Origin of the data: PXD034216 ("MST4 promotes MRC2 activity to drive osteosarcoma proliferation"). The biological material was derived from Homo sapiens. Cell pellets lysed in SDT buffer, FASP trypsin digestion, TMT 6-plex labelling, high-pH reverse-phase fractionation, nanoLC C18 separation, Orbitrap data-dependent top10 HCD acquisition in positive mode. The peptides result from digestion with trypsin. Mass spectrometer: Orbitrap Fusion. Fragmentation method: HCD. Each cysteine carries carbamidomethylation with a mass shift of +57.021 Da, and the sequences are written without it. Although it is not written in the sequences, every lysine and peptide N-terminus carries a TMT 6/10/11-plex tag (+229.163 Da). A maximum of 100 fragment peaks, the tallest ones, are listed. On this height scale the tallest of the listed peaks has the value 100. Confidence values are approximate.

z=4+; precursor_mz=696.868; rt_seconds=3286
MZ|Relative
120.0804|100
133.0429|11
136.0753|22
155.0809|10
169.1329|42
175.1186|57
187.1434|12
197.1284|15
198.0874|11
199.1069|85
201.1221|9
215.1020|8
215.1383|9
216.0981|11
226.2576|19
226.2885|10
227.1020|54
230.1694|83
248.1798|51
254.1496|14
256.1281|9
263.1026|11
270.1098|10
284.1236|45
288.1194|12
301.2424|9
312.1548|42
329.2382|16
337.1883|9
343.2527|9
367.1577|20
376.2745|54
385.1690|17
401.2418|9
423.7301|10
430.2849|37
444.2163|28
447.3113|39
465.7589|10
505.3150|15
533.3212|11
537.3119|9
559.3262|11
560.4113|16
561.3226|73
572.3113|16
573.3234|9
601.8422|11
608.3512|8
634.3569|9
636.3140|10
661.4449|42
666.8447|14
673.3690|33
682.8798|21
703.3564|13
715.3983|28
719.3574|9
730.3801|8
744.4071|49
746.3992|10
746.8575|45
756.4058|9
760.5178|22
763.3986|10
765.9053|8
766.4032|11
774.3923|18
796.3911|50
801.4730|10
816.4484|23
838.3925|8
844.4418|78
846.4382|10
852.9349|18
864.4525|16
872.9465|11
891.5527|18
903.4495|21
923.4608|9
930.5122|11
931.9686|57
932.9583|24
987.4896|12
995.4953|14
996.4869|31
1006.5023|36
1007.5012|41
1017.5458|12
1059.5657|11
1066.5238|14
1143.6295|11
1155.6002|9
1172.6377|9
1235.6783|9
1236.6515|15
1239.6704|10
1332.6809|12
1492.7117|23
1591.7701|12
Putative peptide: VTMPGEPVDVACGVDHMVTLAK (99%)
PTMs: only the fixed ones | Backbone bonds with an ion: 15 of 21 | From protein: RCC1-like G exchanging factor-like protein (RCC1L, Q96I51) | Protein's organism: Homo sapiens | Measured neutral mass: 2783.443 Da | Residues the ladder does not order: P4-G5, P7-V8, C12-V14, D15-H16, T19-L20
Peaks accounted for: imm(C(cam)) (133.0429) | cleaved tag (230.1694) | internal PGE (284.1236) | a1 (301.2424) | internal PVD (312.1548) | b1 (329.2382) | y1 (376.2745) | b2 (430.2849) | y2 (447.3113) | b3 (561.3226) | y4 (661.4449) | b5 (715.3983) | y11^2+ (730.3801) | y5 (760.5178) | y12^2+ (765.9053) | y12^2+ 13C (766.4032) | a6 (816.4484) | b6 (844.4418) | y14^2+ (872.9465) | y6 (891.5527) | y8 (1143.6295) | b9 (1155.6002) | b10-H2O (1236.6515)